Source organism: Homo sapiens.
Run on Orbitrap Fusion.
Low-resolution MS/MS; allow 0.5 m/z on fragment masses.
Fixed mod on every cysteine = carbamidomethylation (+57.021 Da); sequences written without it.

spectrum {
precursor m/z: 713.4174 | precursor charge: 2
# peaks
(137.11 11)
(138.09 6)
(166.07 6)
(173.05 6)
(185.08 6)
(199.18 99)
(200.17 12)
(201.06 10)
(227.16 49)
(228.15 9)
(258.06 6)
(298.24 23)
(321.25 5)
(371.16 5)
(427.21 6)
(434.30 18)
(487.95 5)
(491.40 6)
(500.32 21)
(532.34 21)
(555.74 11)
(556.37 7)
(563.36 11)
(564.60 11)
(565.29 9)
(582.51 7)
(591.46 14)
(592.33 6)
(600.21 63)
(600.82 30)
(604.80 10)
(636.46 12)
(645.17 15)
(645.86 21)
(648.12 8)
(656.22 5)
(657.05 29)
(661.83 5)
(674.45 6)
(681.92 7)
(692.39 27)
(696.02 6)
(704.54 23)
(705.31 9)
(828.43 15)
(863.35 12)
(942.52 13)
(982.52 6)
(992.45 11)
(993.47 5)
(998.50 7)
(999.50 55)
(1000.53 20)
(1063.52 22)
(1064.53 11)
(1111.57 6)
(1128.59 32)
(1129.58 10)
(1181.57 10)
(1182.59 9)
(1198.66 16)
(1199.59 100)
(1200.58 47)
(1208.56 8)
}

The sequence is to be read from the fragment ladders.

Since the precursor at m/z 713.4174 has charge 2+, its neutral mass is 1424.820 Da.

Series: y; read from: C-terminus; start: water plus a proton (19.018):
y ion 321.25: +302.23 = an unread stretch
y ion 434.30: +113.05 = L/I
y ion 563.36: +129.06 = E
y ion 692.39: +129.03 = E
y ion 828.43: +136.04 = an unread stretch
y ion 942.52: +114.09 = N
y ion 999.50: +56.98 = G
y ion 1128.59: +129.09 = E
y ion 1199.59: +71.00 = A
Remaining mass between the last y ion and MH+: 226.24 = perhaps E + P, or L/I + L/I (order unknown)

b ions read from the N-terminal end; the starting point is a proton (1.007):
b2 227.16: +226.15 = perhaps E + P, or L/I + L/I (order unknown)
b3 298.24: +71.08 = A
b4 427.21: +128.97 = E
b ion 863.35: +436.14 = an unread stretch
b ion 992.45: +129.10 = E
Delta mass, final b ion to full peptide (MH+ minus water): 415.37 = an unread stretch

Sequence with mass gaps: (226.15 Da)AEGN(136.04 Da)EEL(302.23 Da). Each L may be isoleucine.

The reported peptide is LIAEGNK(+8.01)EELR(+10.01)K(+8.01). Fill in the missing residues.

226.15: LI, 226.168 by calculation
136.04: K(+8.01), 136.109 by calculation
302.23: R(+10.01)K(+8.01), 302.219 by calculation
Peptide mass: 1424.820 Da (calculated).

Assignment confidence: almost certain, 99%
Annotated peaks:
137.11	y1-H2O
199.18	a2
227.16	b2
298.24	b3
321.25	y2
427.21	b4
434.30	y3
491.40	y8-H2O²⁺
500.32	y8²⁺
555.74	y9-H2O²⁺
563.36	y4
565.29	y9²⁺
591.46	y10-H2O²⁺
600.21	y10²⁺
636.46	b11²⁺
657.05	y11²⁺
674.45	y5-H2O
692.39	y5
704.54	precursor-H2O²⁺
828.43	y6
863.35	b8
942.52	y7
982.52	y8-NH3
992.45	b9
993.47	b9+i
999.50	y8
1000.53	y8+i
1111.57	y9-NH3
1128.59	y9
1129.58	y9+i
1181.57	y10-H2O
1199.59	y10
1200.58	y10+i